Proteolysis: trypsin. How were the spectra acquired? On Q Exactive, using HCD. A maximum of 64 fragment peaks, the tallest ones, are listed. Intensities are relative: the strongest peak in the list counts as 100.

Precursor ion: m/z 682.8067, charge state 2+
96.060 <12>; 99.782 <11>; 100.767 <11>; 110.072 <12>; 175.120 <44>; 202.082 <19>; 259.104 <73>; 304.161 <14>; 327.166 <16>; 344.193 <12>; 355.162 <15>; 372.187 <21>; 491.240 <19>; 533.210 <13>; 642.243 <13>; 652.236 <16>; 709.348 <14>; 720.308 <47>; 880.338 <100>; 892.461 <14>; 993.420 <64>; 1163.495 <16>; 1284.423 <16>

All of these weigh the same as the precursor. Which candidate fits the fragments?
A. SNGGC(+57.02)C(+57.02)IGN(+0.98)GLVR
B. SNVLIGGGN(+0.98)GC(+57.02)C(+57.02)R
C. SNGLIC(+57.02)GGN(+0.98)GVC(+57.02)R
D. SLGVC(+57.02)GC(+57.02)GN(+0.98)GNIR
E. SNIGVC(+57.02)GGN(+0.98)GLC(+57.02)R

Choice C (SNGLIC(+57.02)GGN(+0.98)GVC(+57.02)R). For the b and y ions, the match counts are 3 for A, 2 for B, 8 for C, 1 for D and 4 for E.

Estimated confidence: 0.95
Matched peaks: 175.120 y1, 491.240 y4, 720.308 y7, 880.338 y8, 993.420 y9, 202.082 b2, 259.104 b3, 372.187 b4, 355.162 b4-NH3, 344.193 a4